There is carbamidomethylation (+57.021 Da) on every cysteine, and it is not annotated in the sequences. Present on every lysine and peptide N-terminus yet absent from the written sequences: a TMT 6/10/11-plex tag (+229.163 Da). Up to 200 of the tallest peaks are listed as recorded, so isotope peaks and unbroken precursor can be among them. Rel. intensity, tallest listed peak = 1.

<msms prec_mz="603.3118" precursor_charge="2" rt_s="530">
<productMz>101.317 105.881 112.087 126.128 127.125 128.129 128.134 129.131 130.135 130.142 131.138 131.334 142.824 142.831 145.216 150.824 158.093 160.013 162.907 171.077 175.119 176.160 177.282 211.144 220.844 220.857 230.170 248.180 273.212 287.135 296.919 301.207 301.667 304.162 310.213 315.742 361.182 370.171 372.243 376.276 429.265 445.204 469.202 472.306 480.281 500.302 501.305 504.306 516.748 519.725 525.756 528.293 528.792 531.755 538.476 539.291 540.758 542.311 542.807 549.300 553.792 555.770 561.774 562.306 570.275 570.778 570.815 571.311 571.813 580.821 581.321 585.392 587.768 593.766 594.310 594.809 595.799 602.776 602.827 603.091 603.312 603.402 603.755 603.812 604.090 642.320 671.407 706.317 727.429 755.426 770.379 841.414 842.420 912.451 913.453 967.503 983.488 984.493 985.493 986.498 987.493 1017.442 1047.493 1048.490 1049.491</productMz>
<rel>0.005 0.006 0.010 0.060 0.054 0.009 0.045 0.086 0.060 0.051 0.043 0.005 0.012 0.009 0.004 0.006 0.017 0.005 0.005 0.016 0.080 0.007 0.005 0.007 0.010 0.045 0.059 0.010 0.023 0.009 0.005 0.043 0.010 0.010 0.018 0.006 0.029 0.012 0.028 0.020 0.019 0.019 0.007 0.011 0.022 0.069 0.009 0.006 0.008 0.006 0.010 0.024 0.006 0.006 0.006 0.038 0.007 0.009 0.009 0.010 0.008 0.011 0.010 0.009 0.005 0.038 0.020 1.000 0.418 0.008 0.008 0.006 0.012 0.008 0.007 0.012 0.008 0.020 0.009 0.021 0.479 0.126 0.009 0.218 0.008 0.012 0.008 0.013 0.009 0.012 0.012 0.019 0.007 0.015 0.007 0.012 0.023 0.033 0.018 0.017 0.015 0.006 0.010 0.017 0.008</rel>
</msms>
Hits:
* AAGAPGTM[Oxidation]ER | very strong
Modifications: oxidation on M8 | Elemental formula: C46[13C]4H85N14[15N]O17S | Precursor mass error: +1.4 ppm | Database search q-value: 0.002
Annotated peaks: 175.119 [y1]; 304.162 [y2]; 706.317 [y6]; 301.207 [b1]; 372.243 [b2]; 429.265 [b3]; 500.302 [b4]; 755.426 [b7]; 158.093 [y1-NH3]; 287.135 [y2-NH3]; 642.320 [y6-CH4SO]; 770.379 [y8-CH4SO]; 841.414 [y9-CH4SO]; 967.503 [b9-CH4SO]; 273.212 [a1]; 472.306 [a4]; 727.429 [a7]; 571.311 [prec-CH4SO(2+)]; 594.310 [prec-H2O(2+)]; 603.312 [prec(2+)]; 112.087 [imm. R-NH3]; 230.170 [intact tag]; 126.128 [reporter]; 127.125 [reporter]; 128.129 [reporter]; 128.134 [reporter]; 129.131 [reporter]; 130.135 [reporter]; 130.142 [reporter]; 131.138 [reporter]; 501.305 [b4 isotope]; 571.813 [prec-CH4SO(2+) isotope]; 603.812 [prec(2+) isotope]; 842.420 [y9-CH4SO isotope]

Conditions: Sampled organism(s): Oceanidesulfovibrio marinus. Sample details: run type: fraction series; strain: CS1; material: cells. The proteins were cleaved with trypsin. Instrument: Q Exactive Plus, HCD.